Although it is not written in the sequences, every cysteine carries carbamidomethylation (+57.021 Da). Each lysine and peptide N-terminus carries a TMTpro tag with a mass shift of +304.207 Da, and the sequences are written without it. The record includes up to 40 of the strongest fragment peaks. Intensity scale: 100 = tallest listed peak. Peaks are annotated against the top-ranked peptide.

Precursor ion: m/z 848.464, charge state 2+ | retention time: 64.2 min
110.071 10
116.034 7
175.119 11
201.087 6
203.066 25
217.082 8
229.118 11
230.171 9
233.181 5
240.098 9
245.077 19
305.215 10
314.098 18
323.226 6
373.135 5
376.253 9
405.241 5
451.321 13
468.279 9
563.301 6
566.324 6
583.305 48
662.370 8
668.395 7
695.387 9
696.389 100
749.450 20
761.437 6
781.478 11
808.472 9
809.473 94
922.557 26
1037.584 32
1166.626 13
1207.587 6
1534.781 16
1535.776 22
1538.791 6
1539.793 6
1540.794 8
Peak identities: y1 175.119; tag ion 305.215; b1 376.253; y12 1207.587
ID: ALGWTGSTGAALMR (uncertain, 60%)

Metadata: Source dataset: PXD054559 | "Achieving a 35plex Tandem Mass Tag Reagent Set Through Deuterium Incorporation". The biological source of the sample is Homo sapiens. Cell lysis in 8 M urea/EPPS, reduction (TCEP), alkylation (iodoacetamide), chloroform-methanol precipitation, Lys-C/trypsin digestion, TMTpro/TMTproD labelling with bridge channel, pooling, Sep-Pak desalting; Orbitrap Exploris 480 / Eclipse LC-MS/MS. The sample was digested using trypsin. The method of fragmentation was HCD.